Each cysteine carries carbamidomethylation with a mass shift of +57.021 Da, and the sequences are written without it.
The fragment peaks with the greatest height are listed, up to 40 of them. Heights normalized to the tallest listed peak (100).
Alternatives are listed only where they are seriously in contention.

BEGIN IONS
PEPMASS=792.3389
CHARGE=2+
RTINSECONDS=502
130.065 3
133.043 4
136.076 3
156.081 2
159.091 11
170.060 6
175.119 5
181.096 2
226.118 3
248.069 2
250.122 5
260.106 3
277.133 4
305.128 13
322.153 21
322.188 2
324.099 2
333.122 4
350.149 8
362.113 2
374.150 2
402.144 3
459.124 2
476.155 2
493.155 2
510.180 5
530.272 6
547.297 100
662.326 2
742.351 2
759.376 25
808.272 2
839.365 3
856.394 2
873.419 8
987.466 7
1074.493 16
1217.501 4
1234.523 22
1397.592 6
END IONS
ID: WYCSNNPDPQFR
Reliability: confident, 99%
Alternatives: nothing close
Precursor error: +0.6 ppm | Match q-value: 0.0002
Explained peaks: 175.119 [y1]; 322.188 [y2]; 547.297 [y4]; 662.326 [y5]; 759.376 [y6]; 873.419 [y7]; 987.466 [y8]; 1074.493 [y9]; 1234.523 [y10]; 1397.592 [y11]; 350.149 [b2]; 510.180 [b3]; 530.272 [y4-NH3]; 742.351 [y6-NH3]; 856.394 [y7-NH3]; 1217.501 [y10-NH3]; 808.272 [b6-NH3]; 322.153 [a2]; 226.118 [PQ internal]; 248.069 [CS internal]; 324.099 [YC internal]; 362.113 [CSN internal]; 476.155 [CSNN internal]; 133.043 [immonium C(cam)]; 136.076 [immonium Y]; 159.091 [immonium W]

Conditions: Digestion was done with trypsin. Acquisition instrument: Orbitrap Fusion Lumos.